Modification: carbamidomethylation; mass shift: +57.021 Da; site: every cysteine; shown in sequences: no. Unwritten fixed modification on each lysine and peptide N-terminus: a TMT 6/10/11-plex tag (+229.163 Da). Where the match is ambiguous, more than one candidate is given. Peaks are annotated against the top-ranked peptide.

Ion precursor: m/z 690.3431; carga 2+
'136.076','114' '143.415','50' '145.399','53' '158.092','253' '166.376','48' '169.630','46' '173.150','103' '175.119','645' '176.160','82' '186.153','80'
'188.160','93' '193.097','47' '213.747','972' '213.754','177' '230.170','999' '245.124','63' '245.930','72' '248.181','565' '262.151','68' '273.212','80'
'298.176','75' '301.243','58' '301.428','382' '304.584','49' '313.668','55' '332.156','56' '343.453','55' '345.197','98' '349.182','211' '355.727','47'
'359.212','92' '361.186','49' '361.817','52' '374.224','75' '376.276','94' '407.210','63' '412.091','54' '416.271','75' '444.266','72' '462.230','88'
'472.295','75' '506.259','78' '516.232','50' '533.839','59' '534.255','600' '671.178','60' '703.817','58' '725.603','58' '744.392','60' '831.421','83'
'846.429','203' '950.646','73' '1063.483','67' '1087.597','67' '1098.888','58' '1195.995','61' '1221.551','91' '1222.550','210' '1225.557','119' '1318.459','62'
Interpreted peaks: 158.092 -> y_1-NH3, 175.119 -> y_1, 230.170 -> intact tag, 245.124 -> y_2-NH3, 262.151 -> y_2, 298.176 -> int. PLS, 332.156 -> y_3-NH3, 349.182 -> y_3, 374.224 -> b_2, 506.259 -> a_3, 534.255 -> b_3, 744.392 -> b_5, 831.421 -> b_6, 846.429 -> y_8, 1063.483 -> y_10
Sequence: SGCPLSAESSR
Posterior probability: 0.99
Elemental formula: C52[13C]4H95N16[15N]O21S; Calculated mass: 1378.6714 Da; Backbone bonds with an ion: 8 of 10; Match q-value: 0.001; Source protein: Dedicator of cytokinesis protein 6 (Dock6, Q8VDR9); Organism: Mus musculus; Order not shown by the fragments: P4-L5, A7-E8

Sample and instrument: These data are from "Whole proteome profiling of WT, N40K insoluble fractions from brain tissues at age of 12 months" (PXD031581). The sample under study is from Mus musculus. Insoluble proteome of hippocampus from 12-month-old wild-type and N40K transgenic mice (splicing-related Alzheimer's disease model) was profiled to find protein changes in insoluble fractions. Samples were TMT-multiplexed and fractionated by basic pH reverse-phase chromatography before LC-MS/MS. Proteins were cut into peptides with trypsin. Spectra were acquired by HCD fragmentation; the instrument was Q Exactive HF.